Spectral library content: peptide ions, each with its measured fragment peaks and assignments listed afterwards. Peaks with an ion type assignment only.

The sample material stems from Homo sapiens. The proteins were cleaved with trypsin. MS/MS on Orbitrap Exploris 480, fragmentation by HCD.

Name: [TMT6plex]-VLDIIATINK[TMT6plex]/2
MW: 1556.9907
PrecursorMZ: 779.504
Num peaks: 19
230.170 89 cleaved tag
301.244 19 a1
329.240 25 b1
376.277 29 y1
442.321 15 b2
490.318 31 y2
557.349 100 b3
603.397 11 y3
670.433 40 b4
704.449 24 y4
775.490 32 y5
783.508 36 b5
854.558 26 b6
888.570 21 y6
937.586 12 b7-H2O
955.600 12 b7
1001.651 17 y7
1116.682 16 y8
1229.771 12 y9
Confidence: confident, 99%